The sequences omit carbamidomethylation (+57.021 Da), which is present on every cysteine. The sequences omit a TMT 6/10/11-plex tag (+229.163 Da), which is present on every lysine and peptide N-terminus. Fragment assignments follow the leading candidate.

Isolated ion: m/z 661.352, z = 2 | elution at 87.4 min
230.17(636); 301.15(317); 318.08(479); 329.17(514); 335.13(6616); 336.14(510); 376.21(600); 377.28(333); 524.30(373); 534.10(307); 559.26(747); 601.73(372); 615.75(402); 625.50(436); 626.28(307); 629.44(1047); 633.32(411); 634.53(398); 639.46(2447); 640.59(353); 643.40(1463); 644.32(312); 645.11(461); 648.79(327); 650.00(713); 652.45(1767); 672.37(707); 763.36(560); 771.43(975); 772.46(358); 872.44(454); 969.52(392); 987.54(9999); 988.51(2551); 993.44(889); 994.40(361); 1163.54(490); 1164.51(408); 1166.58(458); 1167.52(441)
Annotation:
| m/z | ion |
|---|---|
| 987.54 | b7 |
| 335.13 | y2 |
| 988.51 | b7 isotope |
| 652.45 | precursor-H2O²⁺ |
| 771.43 | b5 |
| 993.44 | y8 |
| 559.26 | b3 |
| 672.37 | b4 |
| 763.36 | y6 |
| 329.17 | b1 |
| 318.08 | y2-NH3 |
| 872.44 | b6 |
| 633.32 | y5-NH3 |
| 969.52 | b7-H2O |
| 994.40 | y8 isotope |
| 772.46 | b5 isotope |
| 301.15 | a1 |
| 534.10 | y4-NH3 |
Suggested sequence: VTEIVTDCR
Reliability: firm, 99%
Intensity explained: 68%
Backbone bonds with an ion: 6 of 8
Protein: Alpha-catulin (Ctnnal1, O88327)
Protein positions: 271-279
Neutral mass: 1320.689 Da
Order taken from the database: T2-E3, C8-R9

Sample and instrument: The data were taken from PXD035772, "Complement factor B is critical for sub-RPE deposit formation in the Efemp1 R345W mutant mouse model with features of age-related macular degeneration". organism=Mus musculus. Protein cleavage by trypsin. For these measurements the instrument was Orbitrap Fusion Lumos and fragmentation was done by CID. Fragment masses are of low resolution, good to about 0.5 m/z.